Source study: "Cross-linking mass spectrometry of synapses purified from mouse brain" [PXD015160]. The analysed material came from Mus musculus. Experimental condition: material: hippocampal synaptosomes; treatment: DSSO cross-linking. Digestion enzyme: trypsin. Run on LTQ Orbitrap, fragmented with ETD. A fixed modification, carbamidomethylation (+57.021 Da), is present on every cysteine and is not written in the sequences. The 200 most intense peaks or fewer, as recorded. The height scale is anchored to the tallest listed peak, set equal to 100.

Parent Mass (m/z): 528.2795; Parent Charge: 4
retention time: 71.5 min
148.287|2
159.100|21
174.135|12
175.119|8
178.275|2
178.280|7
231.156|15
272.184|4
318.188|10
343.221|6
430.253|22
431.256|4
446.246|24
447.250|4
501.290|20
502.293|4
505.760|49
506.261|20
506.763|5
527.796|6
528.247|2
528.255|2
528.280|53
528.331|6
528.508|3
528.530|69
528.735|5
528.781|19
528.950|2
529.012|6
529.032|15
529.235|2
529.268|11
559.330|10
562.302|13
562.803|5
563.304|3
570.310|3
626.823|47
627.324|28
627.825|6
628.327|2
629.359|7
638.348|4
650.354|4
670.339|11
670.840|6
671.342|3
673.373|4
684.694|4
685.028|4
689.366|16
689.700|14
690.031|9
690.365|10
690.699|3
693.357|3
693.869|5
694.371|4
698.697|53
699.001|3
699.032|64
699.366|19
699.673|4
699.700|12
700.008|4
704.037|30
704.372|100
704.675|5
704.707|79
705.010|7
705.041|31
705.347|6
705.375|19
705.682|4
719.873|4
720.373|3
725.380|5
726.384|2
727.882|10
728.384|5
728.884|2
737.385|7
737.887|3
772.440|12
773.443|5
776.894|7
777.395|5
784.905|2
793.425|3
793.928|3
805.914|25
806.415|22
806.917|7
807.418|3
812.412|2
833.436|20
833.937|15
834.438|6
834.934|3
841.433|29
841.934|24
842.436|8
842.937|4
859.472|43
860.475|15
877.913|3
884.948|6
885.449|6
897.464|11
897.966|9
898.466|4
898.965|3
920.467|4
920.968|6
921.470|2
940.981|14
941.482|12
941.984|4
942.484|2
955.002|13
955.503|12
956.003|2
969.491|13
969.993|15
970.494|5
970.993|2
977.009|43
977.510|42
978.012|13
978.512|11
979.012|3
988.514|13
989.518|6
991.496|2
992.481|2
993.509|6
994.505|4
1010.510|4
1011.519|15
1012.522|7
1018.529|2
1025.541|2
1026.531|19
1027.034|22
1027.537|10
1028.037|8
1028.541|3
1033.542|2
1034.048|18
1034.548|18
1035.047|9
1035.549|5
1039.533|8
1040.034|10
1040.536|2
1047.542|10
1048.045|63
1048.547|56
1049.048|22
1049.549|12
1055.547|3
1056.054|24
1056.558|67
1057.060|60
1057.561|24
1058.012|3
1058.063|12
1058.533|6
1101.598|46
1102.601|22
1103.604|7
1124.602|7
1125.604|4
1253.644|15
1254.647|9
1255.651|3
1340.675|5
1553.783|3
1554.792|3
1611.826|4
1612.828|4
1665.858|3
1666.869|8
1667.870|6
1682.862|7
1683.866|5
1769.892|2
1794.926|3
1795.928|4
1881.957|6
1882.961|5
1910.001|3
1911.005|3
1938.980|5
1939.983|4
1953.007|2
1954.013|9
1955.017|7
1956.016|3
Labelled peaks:
159.100,z(1)
174.135,c(1)
175.119,y(1)
231.156,c(2)
272.184,z(2)
318.188,c(3)
343.221,z(3)
430.253,z(4)
431.256,z(4) M+1
446.246,c(4)
447.250,c(4) M+1
501.290,z(5)
502.293,z(5) M+1
505.760,z(10)^2
506.261,z(10)^2 M+1
506.763,z(10)^2 M+2
528.280,prec^4
528.530,prec^4 M+1
528.781,prec^4 M+2
529.032,prec^4 M+3
559.330,c(5)
562.302,z(11)^2
562.803,z(11)^2 M+1
563.304,z(11)^2 M+2
626.823,z(12)^2
627.324,z(12)^2 M+1
627.825,z(12)^2 M+2
628.327,z(12)^2 M+3
638.348,z(6)
650.354,c(12)^2
670.339,z(13)^2
670.840,z(13)^2 M+1
671.342,z(13)^2 M+2
673.373,c(6)
704.037,prec^3
719.873,z(14)^2
720.373,z(14)^2 M+1
725.380,z(7)
726.384,z(7)+H
737.385,c(14)^2
737.887,c(14)^2 M+1
772.440,c(7)
773.443,c(7) M+1
776.894,z(15)^2
777.395,z(15)^2 M+1
805.914,c(15)^2
806.415,c(15)^2 M+1
806.917,c(15)^2 M+2
807.418,c(15)^2 M+3
812.412,z(8)
833.436,z(16)^2
833.937,z(16)^2 M+1
834.438,z(16)^2 M+2
834.934,z(16)^2 M+3
841.433,c(16)^2
841.934,c(16)^2 M+1
842.436,c(16)^2 M+2
842.937,c(16)^2 M+3
859.472,c(8)
860.475,c(8) M+1
884.948,c(17)^2
885.449,c(17)^2 M+1
897.464,z(17)^2
897.966,z(17)^2 M+1
898.466,z(17)^2 M+2
898.965,z(17)^2 M+3
920.467,c(18)^2
920.968,c(18)^2 M+1
921.470,c(18)^2 M+2
940.981,z(18)^2
941.482,z(18)^2 M+1
941.984,z(18)^2 M+2
942.484,z(18)^2 M+3
969.491,z(19)^2
969.993,z(19)^2 M+1
970.494,z(19)^2 M+2
970.993,z(19)^2 M+3
977.009,c(19)^2
977.510,c(19)^2 M+1
978.012,c(19)^2 M+2
978.512,c(19)^2 M+3
988.514,c(9)
989.518,c(9) M+1
1010.510,z(10)
1011.519,z(10)+H
1012.522,z(10)+H M+1
1026.531,y(10)
1027.537,y(10) M+1
1028.541,y(10) M+2
1055.547,prec^2
1101.598,c(10)
1102.601,c(10) M+1
1103.604,c(10) M+2
1124.602,z(11)+H
1125.604,z(11)+H M+1
1253.644,z(12)+H
1254.647,z(12)+H M+1
1255.651,z(12)+H M+2
1340.675,z(13)+H
1553.783,z(15)+H
1554.792,z(15)+H M+1
1665.858,z(16)
1666.869,z(16)+H
1667.870,z(16)+H M+1
1794.926,z(17)+H
1795.928,z(17)+H M+1
1881.957,z(18)+H
1882.961,z(18)+H M+1
1938.980,z(19)+H
1939.983,z(19)+H M+1
1953.007,c(19)
Leading candidate: RGSQLNVSELTPSSHASALR
Reliability: 0.99
Mods: none | Elemental formula: C87H148N30O31 | Calculated monoisotopic mass: 2109.0927 Da | Precursor mass error: -1.8 ppm | Share of listed intensity explained: 54% | Measured neutral mass: 2109.089 Da | Residues the ladder does not order: T11-P12